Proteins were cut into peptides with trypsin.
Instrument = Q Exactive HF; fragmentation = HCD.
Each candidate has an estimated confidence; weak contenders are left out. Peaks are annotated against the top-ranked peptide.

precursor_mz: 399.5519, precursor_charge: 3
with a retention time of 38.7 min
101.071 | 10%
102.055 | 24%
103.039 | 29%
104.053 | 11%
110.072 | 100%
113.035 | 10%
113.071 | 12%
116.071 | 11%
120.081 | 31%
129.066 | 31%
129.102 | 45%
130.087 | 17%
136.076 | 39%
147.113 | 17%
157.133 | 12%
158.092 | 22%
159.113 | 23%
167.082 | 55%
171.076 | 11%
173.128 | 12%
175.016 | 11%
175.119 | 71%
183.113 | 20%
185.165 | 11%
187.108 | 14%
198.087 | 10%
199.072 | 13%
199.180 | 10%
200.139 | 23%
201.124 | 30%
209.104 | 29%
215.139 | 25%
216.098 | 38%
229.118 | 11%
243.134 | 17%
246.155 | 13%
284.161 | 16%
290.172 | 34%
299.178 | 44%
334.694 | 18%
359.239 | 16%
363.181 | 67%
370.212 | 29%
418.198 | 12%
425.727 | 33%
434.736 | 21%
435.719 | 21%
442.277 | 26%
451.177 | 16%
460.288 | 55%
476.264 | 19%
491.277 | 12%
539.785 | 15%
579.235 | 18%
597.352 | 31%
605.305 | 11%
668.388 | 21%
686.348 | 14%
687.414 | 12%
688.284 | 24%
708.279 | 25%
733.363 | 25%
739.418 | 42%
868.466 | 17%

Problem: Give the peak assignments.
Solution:
175.119 y1 +R
246.155 y2 +A
359.239 y3 +I
460.288 y4 +T
597.352 y5 +H
299.178 y5^2
668.388 y6 +A
334.694 y6^2
739.418 y7 +A
370.212 y7^2
868.466 y8 +E
434.736 y8^2
491.277 y9^2 +L
216.098 b2 +TN
158.092 y1-NH3
442.277 y4-H2O
290.172 y5-H2O^2
425.727 y8-H2O^2
539.785 y10-NH3^2
198.087 b2-H2O
199.072 b2-NH3
209.104 AH internal
215.139 TI internal
243.134 LE internal
102.055 imm E
110.072 imm H

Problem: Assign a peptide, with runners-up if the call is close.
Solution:
* TNLEAAHTIAR (confidence 99%)

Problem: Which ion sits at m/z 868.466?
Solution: m/z 868.466 corresponds to y8, i.e. the last 8 residues (EAAHTIAR), charge 1+.

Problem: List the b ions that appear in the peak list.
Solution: b2.

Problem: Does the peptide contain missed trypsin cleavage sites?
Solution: No, none.

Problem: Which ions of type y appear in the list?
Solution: y1, y2, y3, y4, y5, y6, y7, y8 and y9.